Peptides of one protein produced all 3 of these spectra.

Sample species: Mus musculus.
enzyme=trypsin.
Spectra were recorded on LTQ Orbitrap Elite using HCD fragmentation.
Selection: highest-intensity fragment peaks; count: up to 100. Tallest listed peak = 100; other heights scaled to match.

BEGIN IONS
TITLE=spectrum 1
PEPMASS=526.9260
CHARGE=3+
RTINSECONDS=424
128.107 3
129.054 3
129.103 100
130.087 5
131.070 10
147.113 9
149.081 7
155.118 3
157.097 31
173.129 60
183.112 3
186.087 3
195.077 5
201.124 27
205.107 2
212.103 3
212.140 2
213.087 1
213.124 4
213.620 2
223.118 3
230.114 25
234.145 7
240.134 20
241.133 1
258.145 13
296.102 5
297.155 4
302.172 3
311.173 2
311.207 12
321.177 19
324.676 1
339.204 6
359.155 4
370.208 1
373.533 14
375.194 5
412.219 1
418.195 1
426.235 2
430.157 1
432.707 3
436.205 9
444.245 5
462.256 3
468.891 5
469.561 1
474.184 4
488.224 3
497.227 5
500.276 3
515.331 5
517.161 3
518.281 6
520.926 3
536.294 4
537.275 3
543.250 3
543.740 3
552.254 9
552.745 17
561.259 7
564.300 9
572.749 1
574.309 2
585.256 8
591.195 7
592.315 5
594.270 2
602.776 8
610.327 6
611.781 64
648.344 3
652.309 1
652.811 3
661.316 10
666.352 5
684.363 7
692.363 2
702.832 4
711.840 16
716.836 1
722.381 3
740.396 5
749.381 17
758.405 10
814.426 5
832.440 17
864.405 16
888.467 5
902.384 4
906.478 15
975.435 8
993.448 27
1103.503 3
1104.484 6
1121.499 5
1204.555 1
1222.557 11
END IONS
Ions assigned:
- 129.103: a2
- 130.087: y1-NH3
- 147.113: y1
- 157.097: b2
- 173.129: internal VT-CO
- 183.112: internal VT-H2O
- 186.087: internal GQ
- 201.124: internal VT
- 212.103: internal TQ-H2O
- 230.114: internal TQ
- 234.145: y2
- 240.134: b3-H2O
- 258.145: b3
- 302.172: internal TVT
- 321.177: y3
- 339.204: b4-H2O
- 359.155: internal TQE
- 375.194: y7(2+)
- 418.195: y4-H2O
- 430.157: internal QEDG
- 432.707: y8(2+)
- 436.205: y4
- 474.184: internal TQED
- 488.224: y9-H2O(2+)
- 497.227: y9(2+)
- 520.926: parent-H2O(3+)
- 552.254: y10-H2O(2+)
- 552.745: y10-NH3(2+)
- 561.259: y10(2+)
- 564.300: y5
- 602.776: y11-H2O(2+)
- 611.781: y11(2+)
- 652.309: y12-H2O(2+)
- 661.316: y12(2+)
- 692.363: y6
- 702.832: y13-H2O(2+)
- 711.840: y13(2+)
- 716.836: b14(2+)
- 749.381: y7
- 864.405: y8
- 975.435: y9-H2O
- 993.448: y9
- 1103.503: y10-H2O
- 1104.484: y10-NH3
- 1121.499: y10
- 1204.555: y11-H2O
- 1222.557: y11
Matches:
1. GVTVTQEDGQKDSSK (confidence 99%)

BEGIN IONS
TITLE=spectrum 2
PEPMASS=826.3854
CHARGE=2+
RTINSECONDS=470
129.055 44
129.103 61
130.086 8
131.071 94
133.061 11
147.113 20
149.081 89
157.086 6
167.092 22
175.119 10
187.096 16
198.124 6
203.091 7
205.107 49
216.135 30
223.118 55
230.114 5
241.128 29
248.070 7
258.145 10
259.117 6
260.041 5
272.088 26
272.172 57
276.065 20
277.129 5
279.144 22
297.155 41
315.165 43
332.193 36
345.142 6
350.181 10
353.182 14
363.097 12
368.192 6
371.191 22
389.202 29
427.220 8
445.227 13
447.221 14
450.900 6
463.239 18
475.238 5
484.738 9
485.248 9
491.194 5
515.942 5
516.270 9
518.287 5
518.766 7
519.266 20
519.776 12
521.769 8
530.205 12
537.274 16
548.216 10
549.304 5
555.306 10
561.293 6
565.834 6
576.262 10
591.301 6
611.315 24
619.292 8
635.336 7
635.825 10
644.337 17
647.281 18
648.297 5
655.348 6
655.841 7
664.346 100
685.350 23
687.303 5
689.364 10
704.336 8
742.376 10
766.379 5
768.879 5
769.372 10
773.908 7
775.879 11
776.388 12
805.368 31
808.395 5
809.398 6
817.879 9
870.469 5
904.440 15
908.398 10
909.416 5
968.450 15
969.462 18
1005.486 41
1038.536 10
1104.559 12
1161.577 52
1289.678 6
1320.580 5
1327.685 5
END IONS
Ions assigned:
- 129.103: y1-H2O
- 130.086: y1-NH3
- 147.113: y1
- 248.070: a2
- 258.145: y2-NH3
- 276.065: b2
- 315.165: y3-NH3
- 332.193: y3
- 363.097: b3
- 447.221: y4
- 491.194: b4
- 530.205: b5-H2O
- 548.216: b5
- 576.262: y5
- 619.292: a6
- 647.281: b6
- 687.303: y6-NH3
- 768.879: y14(2+)
- 805.368: y7
- 817.879: parent-NH3(2+)
- 904.440: y8
- 1005.486: y9
- 1104.559: y10
- 1161.577: y11
- 1289.678: y12
- 1320.580: b12
Matches:
1. DC[+57.0215]SKGVTVTQEDGQK (confidence 99%)

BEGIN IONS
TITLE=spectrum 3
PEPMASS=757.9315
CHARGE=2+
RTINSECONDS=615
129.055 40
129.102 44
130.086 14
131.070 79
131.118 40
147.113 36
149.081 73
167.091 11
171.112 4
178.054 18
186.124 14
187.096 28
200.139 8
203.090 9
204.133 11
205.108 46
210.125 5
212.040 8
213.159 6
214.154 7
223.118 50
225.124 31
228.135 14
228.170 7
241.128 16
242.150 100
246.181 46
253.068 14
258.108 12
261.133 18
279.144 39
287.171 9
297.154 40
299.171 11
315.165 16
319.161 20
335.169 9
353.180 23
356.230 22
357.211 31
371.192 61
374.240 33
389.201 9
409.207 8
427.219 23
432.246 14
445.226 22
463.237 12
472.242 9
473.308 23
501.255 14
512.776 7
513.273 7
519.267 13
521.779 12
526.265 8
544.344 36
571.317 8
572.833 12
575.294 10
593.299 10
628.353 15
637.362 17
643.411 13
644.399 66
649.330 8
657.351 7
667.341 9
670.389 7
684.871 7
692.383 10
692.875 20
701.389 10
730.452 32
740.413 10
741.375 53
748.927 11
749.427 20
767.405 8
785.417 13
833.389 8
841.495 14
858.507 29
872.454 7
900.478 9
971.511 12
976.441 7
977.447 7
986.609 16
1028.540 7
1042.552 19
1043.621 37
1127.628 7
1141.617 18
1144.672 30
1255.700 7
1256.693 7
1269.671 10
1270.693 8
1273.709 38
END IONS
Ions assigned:
- 129.102: y1-H2O
- 130.086: y1-NH3
- 147.113: y1
- 171.112: internal VA
- 186.124: internal GK
- 200.139: internal VQ-CO
- 214.154: a2
- 225.124: b2-NH3
- 228.135: internal VQ
- 228.170: y2-H2O
- 242.150: b2
- 246.181: y2
- 258.108: internal QE
- 287.171: internal TGK
- 297.154: internal QSV-H2O
- 299.171: internal AVQ
- 315.165: internal QSV
- 353.180: b3-H2O
- 356.230: y3-H2O
- 357.211: y3-NH3
- 371.192: b3
- 374.240: y3
- 472.242: b4
- 473.308: y4
- 512.776: b10-H2O(2+)
- 513.273: b10-NH3(2+)
- 521.779: b10(2+)
- 544.344: y5
- 571.317: b11(2+)
- 572.833: y11(2+)
- 628.353: y12-H2O(2+)
- 637.362: y12(2+)
- 643.411: y6
- 657.351: b6
- 684.871: b13(2+)
- 692.383: y13-H2O(2+)
- 692.875: y13-NH3(2+)
- 701.389: y13(2+)
- 730.452: y7
- 748.927: parent-H2O(2+)
- 749.427: parent-NH3(2+)
- 767.405: b7-H2O
- 785.417: b7
- 858.507: y8
- 872.454: b8
- 971.511: b9
- 986.609: y9
- 1042.552: b10
- 1043.621: y10
- 1127.628: y11-NH3
- 1141.617: b11
- 1144.672: y11
- 1255.700: y12-H2O
- 1256.693: y12-NH3
- 1269.671: b12
- 1273.709: y12
Matches:
1. LQETGKQSVAVQVK (confidence 99%)

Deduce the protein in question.
Isoform 3 of Nonsense-mediated mRNA decay factor SMG7 (Smg7, Q5RJH6-3).

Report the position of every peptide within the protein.
DCSKGVTVTQEDGQK (569-583), GVTVTQEDGQKDSSK (573-587), LQETGKQSVAVQVK (600-613).

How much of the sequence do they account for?
Sequence coverage: 33/1134 residues, 3%.